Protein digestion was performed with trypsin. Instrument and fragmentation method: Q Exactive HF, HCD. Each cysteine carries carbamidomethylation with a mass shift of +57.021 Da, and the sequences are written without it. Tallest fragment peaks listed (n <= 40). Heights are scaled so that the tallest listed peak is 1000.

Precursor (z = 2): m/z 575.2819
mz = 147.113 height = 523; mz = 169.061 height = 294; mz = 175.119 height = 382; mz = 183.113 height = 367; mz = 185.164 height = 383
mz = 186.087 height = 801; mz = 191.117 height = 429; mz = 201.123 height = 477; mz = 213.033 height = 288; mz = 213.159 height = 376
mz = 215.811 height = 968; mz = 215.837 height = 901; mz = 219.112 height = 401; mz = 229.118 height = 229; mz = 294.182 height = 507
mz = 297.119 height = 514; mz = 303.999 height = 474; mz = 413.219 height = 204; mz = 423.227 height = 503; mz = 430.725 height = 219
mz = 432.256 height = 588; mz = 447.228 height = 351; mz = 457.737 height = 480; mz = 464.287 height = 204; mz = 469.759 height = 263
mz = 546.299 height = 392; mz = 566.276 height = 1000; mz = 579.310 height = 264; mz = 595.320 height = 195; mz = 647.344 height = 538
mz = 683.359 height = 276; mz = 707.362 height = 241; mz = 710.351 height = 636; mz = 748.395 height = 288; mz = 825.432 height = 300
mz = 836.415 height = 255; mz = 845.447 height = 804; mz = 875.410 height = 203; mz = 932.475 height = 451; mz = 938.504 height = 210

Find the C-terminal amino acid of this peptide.
K, lysine.

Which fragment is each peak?
566.276: precursor-H2O(2+)
186.087: b(2)
147.113: y(1)
297.119: b(3)-NH3
294.182: y(2)
169.061: b(2)-NH3
579.310: y(5)
836.415: y(7)
464.287: y(4)

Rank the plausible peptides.
1. QGQEQDGIFK (almost certain)
Another precursor seems to contribute: AFSPTTVNTGR (2+), giving y(1) 175.119, b(2) 219.112, y(4) 447.228, y(5) 546.299, y(6) 647.344, y(7) 748.395, y(8) 845.447, y(9) 932.475